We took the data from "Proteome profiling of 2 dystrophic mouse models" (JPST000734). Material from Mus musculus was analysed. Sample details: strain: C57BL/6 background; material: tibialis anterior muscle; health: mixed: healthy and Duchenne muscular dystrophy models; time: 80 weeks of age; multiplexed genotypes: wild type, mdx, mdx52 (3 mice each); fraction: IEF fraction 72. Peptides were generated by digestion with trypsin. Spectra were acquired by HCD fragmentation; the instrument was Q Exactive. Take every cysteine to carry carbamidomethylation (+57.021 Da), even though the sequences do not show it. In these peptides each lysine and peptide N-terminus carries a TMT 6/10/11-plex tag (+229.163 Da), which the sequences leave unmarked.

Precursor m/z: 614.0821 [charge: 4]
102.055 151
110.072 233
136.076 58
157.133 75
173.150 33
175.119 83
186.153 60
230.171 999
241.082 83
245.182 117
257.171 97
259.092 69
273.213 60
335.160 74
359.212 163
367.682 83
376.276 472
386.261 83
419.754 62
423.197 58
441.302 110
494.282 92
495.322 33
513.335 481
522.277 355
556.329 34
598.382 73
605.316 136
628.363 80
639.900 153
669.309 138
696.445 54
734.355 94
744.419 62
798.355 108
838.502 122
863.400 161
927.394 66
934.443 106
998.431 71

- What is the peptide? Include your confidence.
  1. EYM[+15.9949]EEAIM[+15.9949]KPLDHK (0.99)

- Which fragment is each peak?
  102.055 is immonium E; 110.072 is immonium H; 136.076 is immonium Y; 230.171 is intact tag; 241.082 is int(EE-H2O); 257.171 is y2^2; 259.092 is int(EE); 359.212 is b1; 376.276 is y1; 419.754 is y5^2; 494.282 is a2; 495.322 is y2-H2O; 513.335 is y2; 522.277 is b2; 598.382 is y6^2; 605.316 is b3-CH4SO; 628.363 is y3; 669.309 is b3; 734.355 is b4-CH4SO; 798.355 is b4; 838.502 is y5; 863.400 is b5-CH4SO; 927.394 is b5; 998.431 is b6

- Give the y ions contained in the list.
  y1, y2, y3, y5 and y6.